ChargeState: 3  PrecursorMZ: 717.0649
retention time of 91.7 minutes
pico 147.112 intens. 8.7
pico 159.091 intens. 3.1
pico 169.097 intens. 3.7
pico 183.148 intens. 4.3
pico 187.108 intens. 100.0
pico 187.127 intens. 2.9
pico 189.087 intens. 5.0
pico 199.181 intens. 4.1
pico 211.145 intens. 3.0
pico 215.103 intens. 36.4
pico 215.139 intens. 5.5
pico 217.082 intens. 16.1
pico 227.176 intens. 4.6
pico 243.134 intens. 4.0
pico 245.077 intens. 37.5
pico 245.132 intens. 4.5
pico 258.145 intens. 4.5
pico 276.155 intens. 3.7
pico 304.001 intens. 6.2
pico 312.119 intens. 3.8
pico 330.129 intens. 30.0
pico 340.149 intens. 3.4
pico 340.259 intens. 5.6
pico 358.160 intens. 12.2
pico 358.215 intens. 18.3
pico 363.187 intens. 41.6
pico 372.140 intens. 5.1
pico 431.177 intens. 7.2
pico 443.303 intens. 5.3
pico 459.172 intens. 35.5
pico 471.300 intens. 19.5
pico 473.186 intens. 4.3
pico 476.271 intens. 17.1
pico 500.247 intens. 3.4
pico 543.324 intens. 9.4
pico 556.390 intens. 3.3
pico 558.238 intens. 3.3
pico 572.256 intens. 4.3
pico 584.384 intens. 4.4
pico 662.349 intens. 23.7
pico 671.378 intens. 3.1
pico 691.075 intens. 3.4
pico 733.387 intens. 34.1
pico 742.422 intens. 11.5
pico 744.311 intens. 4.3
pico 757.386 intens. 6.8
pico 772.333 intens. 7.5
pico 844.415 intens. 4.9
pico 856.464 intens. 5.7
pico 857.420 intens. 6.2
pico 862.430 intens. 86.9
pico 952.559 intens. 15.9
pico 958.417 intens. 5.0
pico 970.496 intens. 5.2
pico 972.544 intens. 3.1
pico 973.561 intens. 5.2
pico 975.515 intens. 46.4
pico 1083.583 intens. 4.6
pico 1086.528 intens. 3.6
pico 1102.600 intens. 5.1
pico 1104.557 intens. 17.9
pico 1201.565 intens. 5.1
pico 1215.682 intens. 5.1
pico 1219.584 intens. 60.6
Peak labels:
y(5) 543.32
y(6) 671.38
y(7) 742.42
y(9) 952.56
b(6) 757.39
b(7) 856.46
b(8) 970.50
b(9) 1083.58
Rank 1: TYHELLVNLNPIAQPLASR [highly likely]
PTMs: none | Matched intensity: 7% | Protein: H/ACA ribonucleoprotein complex subunit 2 (NHP2, Q5E950) | Residues: 23-41
Probable second peptide in the scan: DVDEIEAWISEK (2+, m/z 717.34): y(1) 147.11, b(2) 215.10, y(2) 276.16, b(3) 330.13, y(3) 363.19, b(4) 459.17, y(4) 476.27, b(5) 572.26, y(5) 662.35, y(6) 733.39, b(7) 772.33, y(7) 862.43, b(8) 958.42, y(8) 975.52, y(9) 1104.56, y(10) 1219.58

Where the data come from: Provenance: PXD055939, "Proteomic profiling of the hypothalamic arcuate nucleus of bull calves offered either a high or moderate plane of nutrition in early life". Sampled organism(s): Bos taurus. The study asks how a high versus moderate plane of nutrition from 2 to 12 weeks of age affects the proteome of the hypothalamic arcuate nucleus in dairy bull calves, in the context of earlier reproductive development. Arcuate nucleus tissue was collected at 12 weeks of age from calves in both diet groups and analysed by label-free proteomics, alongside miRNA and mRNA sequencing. Recorded for this sample: material: hypothalamic arcuate nucleus. Proteolysis was carried out with trypsin. Tandem mass spectra were obtained on Q Exactive HF by means of HCD fragmentation.